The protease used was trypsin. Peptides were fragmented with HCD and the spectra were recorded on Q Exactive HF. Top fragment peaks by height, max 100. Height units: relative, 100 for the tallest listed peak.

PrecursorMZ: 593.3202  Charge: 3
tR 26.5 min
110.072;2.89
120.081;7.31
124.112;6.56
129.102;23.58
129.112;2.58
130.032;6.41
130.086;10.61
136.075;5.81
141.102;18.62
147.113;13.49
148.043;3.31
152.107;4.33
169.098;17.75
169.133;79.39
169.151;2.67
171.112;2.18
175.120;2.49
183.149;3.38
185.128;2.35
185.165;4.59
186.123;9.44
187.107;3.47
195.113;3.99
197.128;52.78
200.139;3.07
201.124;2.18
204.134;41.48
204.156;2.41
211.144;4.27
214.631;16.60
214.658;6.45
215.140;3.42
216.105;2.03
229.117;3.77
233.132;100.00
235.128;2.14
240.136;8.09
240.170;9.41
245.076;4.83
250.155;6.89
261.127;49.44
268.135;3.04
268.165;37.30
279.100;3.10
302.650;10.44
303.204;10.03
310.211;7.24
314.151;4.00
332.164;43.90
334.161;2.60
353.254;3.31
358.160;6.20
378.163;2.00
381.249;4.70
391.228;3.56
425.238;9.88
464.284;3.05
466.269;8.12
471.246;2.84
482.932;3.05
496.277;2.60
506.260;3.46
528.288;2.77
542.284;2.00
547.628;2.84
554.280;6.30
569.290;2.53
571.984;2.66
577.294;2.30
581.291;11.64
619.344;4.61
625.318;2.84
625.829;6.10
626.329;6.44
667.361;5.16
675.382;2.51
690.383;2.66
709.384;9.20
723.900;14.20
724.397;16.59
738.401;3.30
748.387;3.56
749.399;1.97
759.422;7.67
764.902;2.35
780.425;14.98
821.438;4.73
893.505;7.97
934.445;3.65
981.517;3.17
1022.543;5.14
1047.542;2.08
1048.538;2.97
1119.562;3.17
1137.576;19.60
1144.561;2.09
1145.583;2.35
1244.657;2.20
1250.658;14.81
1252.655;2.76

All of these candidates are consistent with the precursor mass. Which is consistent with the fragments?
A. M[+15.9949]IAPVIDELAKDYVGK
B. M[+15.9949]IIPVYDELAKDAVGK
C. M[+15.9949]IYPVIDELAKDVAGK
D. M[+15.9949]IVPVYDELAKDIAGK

The answer is A. Ion types: b and y; matched: 20 for A, 6 for B, 4 for C and 4 for D.

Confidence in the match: 0.99
What each peak is:
129.10 → y1-H2O+
130.09 → y1-NH3+
136.08 → Imm-Y
141.10 → internal AP-CO
147.11 → y1+
152.11 → y3++
169.10 → internal AP
185.13 → internal IA
186.12 → y2-H2O+
187.11 → y2-NH3+
197.13 → b2-CH4SO+
200.14 → internal AK
201.12 → internal ID-CO
204.13 → y2+
229.12 → internal ID
233.13 → a2+
245.08 → internal DE
261.13 → b2+
268.17 → b3-CH4SO+
279.10 → internal DY
303.20 → y3+
310.21 → internal PVI
314.15 → b3-H2O+
332.16 → b3+
358.16 → internal IDE
378.16 → internal DYV
381.25 → internal IAPV
425.24 → internal PVID
464.28 → b5-CH4SO+
466.27 → y4+
471.25 → internal IDEL
482.93 → y13+++
506.26 → internal KDYV
528.29 → b5+
554.28 → internal PVIDE
569.29 → y10++
571.98 → p-CH4SO+++
581.29 → y5+
625.83 → y11++
626.33 → y11++ 13C
675.38 → y12++
709.38 → y6+
723.90 → y13++
724.40 → y13++ 13C
759.42 → y14++
780.43 → y7+
821.44 → b8-CH4SO+
893.51 → y8+
1022.54 → y9+
1119.56 → y10-H2O+
1137.58 → y10+
1250.66 → y11+